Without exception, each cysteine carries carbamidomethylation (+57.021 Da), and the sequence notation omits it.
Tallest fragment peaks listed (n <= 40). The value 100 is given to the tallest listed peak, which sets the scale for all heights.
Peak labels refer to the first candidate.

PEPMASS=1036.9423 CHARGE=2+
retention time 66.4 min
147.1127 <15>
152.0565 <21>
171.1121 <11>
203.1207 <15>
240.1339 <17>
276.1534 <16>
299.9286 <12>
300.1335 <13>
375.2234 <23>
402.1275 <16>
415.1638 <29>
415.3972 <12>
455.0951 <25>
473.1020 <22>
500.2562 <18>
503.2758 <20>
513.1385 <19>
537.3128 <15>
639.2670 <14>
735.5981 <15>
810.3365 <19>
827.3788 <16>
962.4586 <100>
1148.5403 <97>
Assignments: [(147.1127, "y1"), (276.1534, "y2"), (375.2234, "y3"), (503.2758, "y4"), (962.4586, "y8"), (1148.5403, "y9"), (513.1385, "b4"), (300.1335, "b3-H3PO4"), (415.1638, "b4-H3PO4"), (827.3788, "b8-H3PO4"), (203.1207, "a2")]
Match: MVS[Phospho]DINNAWGCLEQVEK, 0.99
Elemental formula: C84H134N23O32PS2 | Precursor mass error: -2.1 ppm | Share of listed intensity explained: 63% | Bonds covered: 7 of 16 | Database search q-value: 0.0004 | From protein: Alpha-actinin-1 (ACTN1, P12814) | Residues: 360-376 | Taxon: Homo sapiens | Order taken from the database: M1-D4, I5-A8, G10-E13

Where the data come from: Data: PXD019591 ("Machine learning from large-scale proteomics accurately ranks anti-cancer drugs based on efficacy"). organism=Homo sapiens. Experimental condition: material: cancer cell line. The protease used was trypsin. Instrument used: Q Exactive Plus.